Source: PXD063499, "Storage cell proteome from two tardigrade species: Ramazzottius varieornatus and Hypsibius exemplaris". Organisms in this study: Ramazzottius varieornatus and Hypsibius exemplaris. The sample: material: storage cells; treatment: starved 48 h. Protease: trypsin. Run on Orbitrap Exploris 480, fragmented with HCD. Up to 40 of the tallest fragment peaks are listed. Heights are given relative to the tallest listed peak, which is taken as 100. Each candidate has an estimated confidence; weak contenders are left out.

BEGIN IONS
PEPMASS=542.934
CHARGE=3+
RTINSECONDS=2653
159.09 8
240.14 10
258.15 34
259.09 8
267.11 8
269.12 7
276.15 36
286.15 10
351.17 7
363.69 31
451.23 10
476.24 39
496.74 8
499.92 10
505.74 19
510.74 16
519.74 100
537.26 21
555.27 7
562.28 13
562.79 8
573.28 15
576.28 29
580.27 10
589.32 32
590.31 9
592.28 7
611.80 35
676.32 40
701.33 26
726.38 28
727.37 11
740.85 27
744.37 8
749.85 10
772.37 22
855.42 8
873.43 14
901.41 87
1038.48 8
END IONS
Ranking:
* ERWTQAEHLAEEK | almost certain, 99%
Mods: none
Formula: C70H107N21O24
Share of listed intensity explained: 87%
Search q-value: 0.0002
Protein match: LEA1 (RvY_18280-1, A0A1D1W554)
Taxon: Ramazzottius varieornatus
Observed mass: 1625.780 Da
Order taken from the database: W3-T4
Fragment annotation: imm W = 159.09 | y2-H2O = 258.15 | int(EE) = 259.09 | int(EH) = 267.11 | b2-NH3 = 269.12 | y2 = 276.15 | b2 = 286.15 | b5++ = 351.17 | y6++ = 363.69 | int(AEHL) = 451.23 | y4 = 476.24 | y12+++ = 499.92 | b8-H2O++ = 510.74 | b8++ = 519.74 | precursor-NH3+++ = 537.26 | b4-H2O = 555.27 | b4 = 573.28 | b9++ = 576.28 | y5 = 589.32 | b10++ = 611.80 | b11++ = 676.32 | b5 = 701.33 | y6 = 726.38 | b12++ = 740.85 | a6 = 744.37 | b6 = 772.37 | y7 = 855.42 | a7 = 873.43 | b7 = 901.41 | b8 = 1038.48